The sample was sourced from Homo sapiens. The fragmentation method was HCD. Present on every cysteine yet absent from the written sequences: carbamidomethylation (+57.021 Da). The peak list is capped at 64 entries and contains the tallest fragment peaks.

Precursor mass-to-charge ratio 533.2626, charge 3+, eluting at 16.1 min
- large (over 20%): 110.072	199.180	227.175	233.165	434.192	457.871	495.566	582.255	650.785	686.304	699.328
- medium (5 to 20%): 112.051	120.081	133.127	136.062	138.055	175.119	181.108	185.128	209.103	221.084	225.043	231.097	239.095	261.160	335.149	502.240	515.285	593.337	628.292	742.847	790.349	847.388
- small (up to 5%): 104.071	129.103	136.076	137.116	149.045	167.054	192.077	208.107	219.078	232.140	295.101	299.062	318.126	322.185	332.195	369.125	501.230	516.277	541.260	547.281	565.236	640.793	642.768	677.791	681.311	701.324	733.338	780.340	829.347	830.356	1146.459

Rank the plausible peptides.
LLAHCGRPQTECR 0.99

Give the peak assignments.
imm. H 110.072
y1 175.119
int(AH-CO) 181.108
int(LA) 185.128
a2 199.180
int(AH) 209.103
b2 227.175
int(TE) 231.097
y2-NH3 318.126
int(LAH) 322.185
y2 335.149
y10+++ 434.192
y11+++ 457.871
y12+++ 495.566
y8++ 502.240
y4 565.236
y9++ 582.255
y10++ 650.785
y11-NH3++ 677.791
y11++ 686.304
y12++ 742.847
y6 790.349